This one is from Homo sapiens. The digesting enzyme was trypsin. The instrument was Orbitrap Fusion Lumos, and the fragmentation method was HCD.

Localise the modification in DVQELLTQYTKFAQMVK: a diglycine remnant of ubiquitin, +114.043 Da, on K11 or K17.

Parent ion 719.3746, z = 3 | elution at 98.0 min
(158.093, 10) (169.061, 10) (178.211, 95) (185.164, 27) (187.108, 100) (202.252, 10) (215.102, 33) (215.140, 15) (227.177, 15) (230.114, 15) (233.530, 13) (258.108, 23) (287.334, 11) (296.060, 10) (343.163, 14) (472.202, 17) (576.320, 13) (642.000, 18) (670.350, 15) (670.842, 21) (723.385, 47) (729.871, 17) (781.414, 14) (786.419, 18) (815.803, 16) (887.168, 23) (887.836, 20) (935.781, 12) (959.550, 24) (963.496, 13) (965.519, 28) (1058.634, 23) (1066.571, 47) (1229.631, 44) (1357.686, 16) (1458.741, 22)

Fits K11, not K17: y5 at 576.320 and y6 at 723.385. The answer is K11, corresponding to DVQELLTQYTK(gg)FAQMVK.

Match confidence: near certain
Assigned peaks:
m/z 187.11: a2
m/z 723.39: y6
m/z 1066.57: y8
m/z 1229.63: y9
m/z 215.10: b2
m/z 965.52: y7
m/z 258.11: internal QE
m/z 1458.74: y11
m/z 670.84: y10-NH3++
m/z 786.42: y12++
m/z 729.87: y11++
m/z 472.20: b4
m/z 1357.69: y10
m/z 215.14: internal LT
m/z 670.35: y10-H2O++
m/z 227.18: internal LL
m/z 230.11: internal TQ
m/z 343.16: b3
m/z 781.41: b7-H2O
m/z 576.32: y5